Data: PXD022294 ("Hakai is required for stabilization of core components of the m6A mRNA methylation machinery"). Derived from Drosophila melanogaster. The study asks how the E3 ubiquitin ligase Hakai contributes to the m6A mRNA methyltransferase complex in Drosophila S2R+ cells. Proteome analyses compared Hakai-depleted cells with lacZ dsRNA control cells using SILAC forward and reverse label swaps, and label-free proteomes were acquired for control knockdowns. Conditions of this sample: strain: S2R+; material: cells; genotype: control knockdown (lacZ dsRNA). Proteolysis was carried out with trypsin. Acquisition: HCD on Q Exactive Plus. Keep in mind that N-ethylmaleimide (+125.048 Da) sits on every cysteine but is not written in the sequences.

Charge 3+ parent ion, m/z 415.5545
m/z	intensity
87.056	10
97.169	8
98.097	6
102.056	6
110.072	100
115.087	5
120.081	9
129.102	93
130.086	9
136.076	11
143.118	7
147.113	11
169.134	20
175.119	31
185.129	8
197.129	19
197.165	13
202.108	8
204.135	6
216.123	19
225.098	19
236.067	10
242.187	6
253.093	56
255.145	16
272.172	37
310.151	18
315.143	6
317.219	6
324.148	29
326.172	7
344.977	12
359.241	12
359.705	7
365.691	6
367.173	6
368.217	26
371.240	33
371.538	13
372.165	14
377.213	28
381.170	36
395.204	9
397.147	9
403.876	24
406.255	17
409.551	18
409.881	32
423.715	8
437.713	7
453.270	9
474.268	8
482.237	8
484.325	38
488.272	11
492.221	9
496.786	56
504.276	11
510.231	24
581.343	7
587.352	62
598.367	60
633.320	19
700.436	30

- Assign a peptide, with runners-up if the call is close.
  DHSGLHNLVPR
Reliability: 99%

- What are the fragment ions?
  87.056: imm(N); 110.072: imm(H); 169.134: int(VP-CO); 175.119: y(1); 197.129: int(VP); 225.098: a(2); 253.093: b(2); 255.145: y(2)-NH3; 272.172: y(2); 315.143: b(6)-H2O²⁺; 324.148: b(6)²⁺; 359.705: y(6)-NH3²⁺; 368.217: y(6)²⁺; 371.240: y(3); 372.165: b(7)-H2O²⁺; 377.213: y(10)³⁺; 381.170: b(7)²⁺; 395.204: int(HSGL); 397.147: b(4); 409.551: prec-H2O³⁺; 409.881: prec-NH3³⁺; 437.713: b(8)²⁺; 453.270: y(8)²⁺; 482.237: a(5); 484.325: y(4); 488.272: y(9)-NH3²⁺; 492.221: b(5)-H2O; 496.786: y(9)²⁺; 510.231: b(5); 581.343: y(5)-NH3; 598.367: y(5)